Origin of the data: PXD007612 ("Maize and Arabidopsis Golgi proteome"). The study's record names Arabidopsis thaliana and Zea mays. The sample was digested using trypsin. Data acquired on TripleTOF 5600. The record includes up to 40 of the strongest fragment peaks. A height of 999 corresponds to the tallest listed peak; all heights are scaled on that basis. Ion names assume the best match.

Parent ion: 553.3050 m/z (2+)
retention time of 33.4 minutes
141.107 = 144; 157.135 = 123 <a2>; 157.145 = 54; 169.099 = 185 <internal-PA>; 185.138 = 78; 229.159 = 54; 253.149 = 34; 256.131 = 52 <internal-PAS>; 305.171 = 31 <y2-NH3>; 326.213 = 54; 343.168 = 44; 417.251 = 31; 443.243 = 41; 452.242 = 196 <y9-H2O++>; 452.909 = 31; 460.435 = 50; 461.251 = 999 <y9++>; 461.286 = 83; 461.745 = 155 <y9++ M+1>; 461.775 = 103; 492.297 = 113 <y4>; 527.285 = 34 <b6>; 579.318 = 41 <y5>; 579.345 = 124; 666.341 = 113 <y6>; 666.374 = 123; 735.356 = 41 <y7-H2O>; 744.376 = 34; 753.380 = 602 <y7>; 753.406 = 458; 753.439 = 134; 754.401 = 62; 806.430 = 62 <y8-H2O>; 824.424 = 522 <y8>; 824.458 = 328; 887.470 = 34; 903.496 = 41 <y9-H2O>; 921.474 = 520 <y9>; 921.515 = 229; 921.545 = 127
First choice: ALPASSSGLFR [0.99]
PTMs: none
Elemental formula: C49H80N14O15
Error: +2.4 ppm
Intensity explained: 61%
Bond coverage: 6 of 10
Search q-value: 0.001
Neutral mass: 1104.595 Da
Order not shown by the fragments: A1-L2, G8-R11